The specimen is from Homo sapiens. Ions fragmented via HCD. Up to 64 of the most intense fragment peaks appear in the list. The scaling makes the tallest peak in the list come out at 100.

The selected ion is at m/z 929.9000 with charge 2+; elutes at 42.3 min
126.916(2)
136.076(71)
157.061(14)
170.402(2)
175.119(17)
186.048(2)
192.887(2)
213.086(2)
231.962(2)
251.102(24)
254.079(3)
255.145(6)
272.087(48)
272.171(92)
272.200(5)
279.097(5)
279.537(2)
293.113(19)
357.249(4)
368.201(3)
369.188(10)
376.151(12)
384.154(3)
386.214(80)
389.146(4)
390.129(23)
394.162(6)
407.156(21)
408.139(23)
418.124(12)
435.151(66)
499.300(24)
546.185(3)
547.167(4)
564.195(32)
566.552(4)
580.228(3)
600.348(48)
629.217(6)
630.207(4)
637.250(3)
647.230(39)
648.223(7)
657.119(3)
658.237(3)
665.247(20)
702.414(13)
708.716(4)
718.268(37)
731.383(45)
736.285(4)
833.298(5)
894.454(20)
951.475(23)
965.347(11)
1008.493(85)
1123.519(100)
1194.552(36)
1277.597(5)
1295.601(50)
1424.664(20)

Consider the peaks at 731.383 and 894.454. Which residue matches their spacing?
The step is 163.071; tyrosine (Y) has residue mass 163.063 and matches it.

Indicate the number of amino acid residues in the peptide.
16 residues.

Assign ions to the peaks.
175.119 → y1
272.171 → y2
386.214 → y3
499.300 → y4
600.348 → y5
731.383 → y6
894.454 → y7
951.475 → y8
1008.493 → y9
1123.519 → y10
1194.552 → y11
1295.601 → y12
1424.664 → y13
157.061 → b1
272.087 → b2
435.151 → b3
564.195 → b4
665.247 → b5
736.285 → b6
965.347 → b9
255.145 → y2-NH3
368.201 → y3-H2O
369.188 → y3-NH3
1277.597 → y12-H2O
254.079 → b2-H2O
418.124 → b3-NH3
546.185 → b4-H2O
547.167 → b4-NH3
647.230 → b5-H2O
648.223 → b5-NH3
718.268 → b6-H2O
833.298 → b7-H2O
407.156 → a3
637.250 → a5
251.102 → int DY-CO
279.097 → int DY
293.113 → int YE
376.151 → int YET-H2O
390.129 → int DYE-H2O
394.162 → int YET
408.139 → int DYE
136.076 → Y immonium

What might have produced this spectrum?
[Acetyl]-NDYETADGGYMTLNPR [99%]

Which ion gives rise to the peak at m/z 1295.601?
Peak at m/z 1295.601, assigned y12: the last 12 residues (TADGGYMTLNPR), charge 1+.